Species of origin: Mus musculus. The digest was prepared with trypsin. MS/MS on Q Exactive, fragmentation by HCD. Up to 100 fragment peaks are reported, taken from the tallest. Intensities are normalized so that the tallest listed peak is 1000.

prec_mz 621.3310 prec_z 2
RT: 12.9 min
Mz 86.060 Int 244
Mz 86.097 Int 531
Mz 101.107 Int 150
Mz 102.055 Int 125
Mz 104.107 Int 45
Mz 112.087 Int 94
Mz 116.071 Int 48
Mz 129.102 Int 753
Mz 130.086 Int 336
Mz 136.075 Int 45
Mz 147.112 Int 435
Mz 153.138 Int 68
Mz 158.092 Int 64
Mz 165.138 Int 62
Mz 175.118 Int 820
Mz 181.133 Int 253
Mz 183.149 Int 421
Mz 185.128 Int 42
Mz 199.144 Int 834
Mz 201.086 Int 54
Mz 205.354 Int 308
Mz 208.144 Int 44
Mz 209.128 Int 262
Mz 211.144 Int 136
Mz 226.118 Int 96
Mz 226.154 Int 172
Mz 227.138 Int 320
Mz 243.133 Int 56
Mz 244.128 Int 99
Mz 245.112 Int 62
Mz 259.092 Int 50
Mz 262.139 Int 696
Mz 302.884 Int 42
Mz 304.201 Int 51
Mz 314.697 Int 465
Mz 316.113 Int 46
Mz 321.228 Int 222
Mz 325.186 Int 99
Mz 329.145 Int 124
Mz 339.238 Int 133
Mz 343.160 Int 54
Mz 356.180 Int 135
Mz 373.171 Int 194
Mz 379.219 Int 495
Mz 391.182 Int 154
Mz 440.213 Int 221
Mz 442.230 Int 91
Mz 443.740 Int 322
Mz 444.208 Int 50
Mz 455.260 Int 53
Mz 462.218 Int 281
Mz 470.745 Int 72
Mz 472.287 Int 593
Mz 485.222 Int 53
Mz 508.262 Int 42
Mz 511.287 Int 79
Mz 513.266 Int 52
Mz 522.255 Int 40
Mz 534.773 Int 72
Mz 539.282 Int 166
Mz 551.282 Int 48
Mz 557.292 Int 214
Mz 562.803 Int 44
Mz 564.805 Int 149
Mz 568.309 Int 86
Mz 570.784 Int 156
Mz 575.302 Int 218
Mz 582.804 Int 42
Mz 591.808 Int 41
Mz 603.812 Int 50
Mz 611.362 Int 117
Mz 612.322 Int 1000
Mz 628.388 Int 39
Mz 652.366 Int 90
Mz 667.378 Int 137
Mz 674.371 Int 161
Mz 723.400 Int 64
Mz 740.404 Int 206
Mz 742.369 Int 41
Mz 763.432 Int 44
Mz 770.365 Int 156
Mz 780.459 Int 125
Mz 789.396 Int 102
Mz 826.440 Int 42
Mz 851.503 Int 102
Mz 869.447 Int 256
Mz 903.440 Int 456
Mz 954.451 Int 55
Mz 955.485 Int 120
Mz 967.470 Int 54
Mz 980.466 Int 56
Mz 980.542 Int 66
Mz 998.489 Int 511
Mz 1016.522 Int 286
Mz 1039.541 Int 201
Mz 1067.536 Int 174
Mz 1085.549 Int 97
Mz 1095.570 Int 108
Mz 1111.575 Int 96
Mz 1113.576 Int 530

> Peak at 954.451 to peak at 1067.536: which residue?
The gap equals 113.085 and corresponds to leucine or isoleucine (L/I), which has a residue mass of 113.084.

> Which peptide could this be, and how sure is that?
[Acetyl]-ALEEERPSLR
Confidence: strong, 85%

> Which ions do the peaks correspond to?
a1	86.060
imm. L/I	86.097
imm. E	102.055
imm. R-NH3	112.087
y1-NH3	158.092
y1	175.118
a2	199.144
b2-H2O	209.128
b2	227.138
int(LE)	243.133
int(EE)	259.092
y5²⁺	314.697
b3	356.180
y6²⁺	379.219
y7²⁺	443.740
y4-NH3	455.260
y4	472.287
b4	485.222
y8²⁺	508.262
y9²⁺	564.805
y5-NH3	611.362
precursor-H2O²⁺	612.322
y5	628.388
y6-NH3	740.404
a6	742.369
b6	770.365
y7-NH3	869.447
b8	954.451
y8-NH3	998.489
a9	1039.541
b9	1067.536
y9-NH3	1111.575